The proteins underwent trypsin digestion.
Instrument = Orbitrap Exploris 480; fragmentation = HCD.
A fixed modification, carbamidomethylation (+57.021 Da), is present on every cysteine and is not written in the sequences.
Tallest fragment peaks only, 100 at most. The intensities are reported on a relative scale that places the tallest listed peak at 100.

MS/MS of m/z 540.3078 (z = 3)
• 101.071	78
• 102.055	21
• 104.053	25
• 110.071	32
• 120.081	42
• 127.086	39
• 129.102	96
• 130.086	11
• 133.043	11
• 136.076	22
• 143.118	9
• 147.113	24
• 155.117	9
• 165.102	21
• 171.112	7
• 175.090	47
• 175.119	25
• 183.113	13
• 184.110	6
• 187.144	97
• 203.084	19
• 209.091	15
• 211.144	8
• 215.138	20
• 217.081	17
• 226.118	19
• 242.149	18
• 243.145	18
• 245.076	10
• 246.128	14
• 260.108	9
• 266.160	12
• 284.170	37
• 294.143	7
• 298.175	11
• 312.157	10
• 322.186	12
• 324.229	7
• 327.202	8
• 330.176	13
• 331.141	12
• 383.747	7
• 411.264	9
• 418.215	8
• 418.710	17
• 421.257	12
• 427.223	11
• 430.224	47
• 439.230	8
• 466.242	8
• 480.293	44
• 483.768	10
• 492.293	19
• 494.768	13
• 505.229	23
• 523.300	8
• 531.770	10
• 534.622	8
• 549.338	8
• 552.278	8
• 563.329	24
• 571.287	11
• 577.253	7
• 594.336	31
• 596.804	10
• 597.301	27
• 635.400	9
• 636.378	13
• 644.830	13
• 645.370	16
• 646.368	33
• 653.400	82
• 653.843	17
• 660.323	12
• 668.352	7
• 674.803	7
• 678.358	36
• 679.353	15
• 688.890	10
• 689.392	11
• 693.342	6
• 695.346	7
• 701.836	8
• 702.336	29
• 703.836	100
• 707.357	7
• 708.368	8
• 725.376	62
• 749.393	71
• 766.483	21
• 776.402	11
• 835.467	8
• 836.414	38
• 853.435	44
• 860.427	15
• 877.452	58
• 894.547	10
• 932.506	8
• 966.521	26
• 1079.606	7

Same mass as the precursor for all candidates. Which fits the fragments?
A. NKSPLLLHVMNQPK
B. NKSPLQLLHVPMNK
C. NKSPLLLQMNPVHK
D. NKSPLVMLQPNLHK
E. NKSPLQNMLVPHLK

C; NKSPLLLQMNPVHK.

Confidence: almost certain, 99%
Matched peaks: imm(Q) 101.071, imm(M) 104.053, imm(H) 110.071, y1-H2O 129.102, y1-NH3 130.086, y1 147.113, b2-NH3 226.118, b2 243.145, y2-H2O 266.160, y2 284.170, int(SPL) 298.175, int(PLL) 324.229, b6^2 327.202, b3 330.176, b7^2 383.747, int(SPLL) 411.264, y7-NH3^2 418.710, y4 480.293, y8^2 483.768, y5 594.336, b6-NH3 636.378, y11^2 645.370, b6 653.400, y12^2 688.890, y12^2 isotope 689.392, y6 725.376, b7 766.483, y7-NH3 836.414, y7 853.435, b8 894.547, y8 966.521, y9 1079.606